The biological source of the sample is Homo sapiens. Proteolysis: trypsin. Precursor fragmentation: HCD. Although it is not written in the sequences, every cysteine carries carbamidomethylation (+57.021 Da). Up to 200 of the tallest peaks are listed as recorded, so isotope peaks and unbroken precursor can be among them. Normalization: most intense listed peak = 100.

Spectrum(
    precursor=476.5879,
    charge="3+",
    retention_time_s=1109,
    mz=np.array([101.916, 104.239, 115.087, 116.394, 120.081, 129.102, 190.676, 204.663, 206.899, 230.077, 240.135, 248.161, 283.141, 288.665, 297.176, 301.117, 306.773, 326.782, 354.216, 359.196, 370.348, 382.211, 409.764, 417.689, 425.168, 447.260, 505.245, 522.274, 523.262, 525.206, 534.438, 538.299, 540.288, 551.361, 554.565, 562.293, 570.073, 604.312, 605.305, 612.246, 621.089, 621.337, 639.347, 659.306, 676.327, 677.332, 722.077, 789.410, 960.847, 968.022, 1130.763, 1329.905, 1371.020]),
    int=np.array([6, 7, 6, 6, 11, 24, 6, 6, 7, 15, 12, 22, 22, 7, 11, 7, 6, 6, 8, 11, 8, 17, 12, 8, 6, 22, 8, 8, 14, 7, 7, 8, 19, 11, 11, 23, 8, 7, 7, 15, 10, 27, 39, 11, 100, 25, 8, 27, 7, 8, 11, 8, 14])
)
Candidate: QKPAN[Deamidated]VLNDAQTK
Probability: 70%
Competing matches: Q[Deamidated]KPANVLNDAQTK (prob. 30%)
The peaks do not settle the modification site.
Protein match: Thyroglobulin (TG, P01266)
Neutral mass: 1426.742 Da
Explained peaks, assuming the first:
120.081	b2-H2O++
129.102	y1-H2O
230.077	ND internal
240.135	b2-NH3
248.161	y2
301.117	NDA internal
354.216	b3
359.196	y3-NH3
447.260	y4
522.274	b5-H2O
523.262	b5-NH3
540.288	b5
562.293	y5
621.337	b6-H2O
639.347	b6
659.306	y6-NH3
676.327	y6
677.332	y6 isotope
789.410	y7